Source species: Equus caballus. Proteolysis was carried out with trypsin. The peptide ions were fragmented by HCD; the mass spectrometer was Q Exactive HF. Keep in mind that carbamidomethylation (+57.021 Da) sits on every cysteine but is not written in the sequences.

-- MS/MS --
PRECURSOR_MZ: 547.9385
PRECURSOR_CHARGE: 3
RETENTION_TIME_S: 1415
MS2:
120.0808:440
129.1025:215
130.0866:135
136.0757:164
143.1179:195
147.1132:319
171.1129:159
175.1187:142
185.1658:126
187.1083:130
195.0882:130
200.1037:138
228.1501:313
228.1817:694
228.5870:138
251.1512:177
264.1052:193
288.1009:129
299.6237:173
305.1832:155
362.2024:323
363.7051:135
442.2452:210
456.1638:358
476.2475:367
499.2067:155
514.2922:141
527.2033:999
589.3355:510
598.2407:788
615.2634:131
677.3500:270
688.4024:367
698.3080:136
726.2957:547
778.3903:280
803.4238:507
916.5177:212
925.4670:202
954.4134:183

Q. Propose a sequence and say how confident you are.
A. HGTCAAQLDVLNSQK (confidence 99%)

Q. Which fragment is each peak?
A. 147.11 y1; 362.20 y3; 476.25 y4; 589.34 y5; 688.40 y6; 803.42 y7; 916.52 y8; 195.09 b2; 456.16 b4; 228.59 b4^2+; 527.20 b5; 264.11 b5^2+; 598.24 b6; 299.62 b6^2+; 726.30 b7; 954.41 b9; 129.10 y1-18; 130.09 y1-17; 499.21 a5; 698.31 a7; 200.10 int(AQ)

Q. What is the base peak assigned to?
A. mz=527.2033; ion=b5; description=the first 5 residues (HGTCA), charge 1+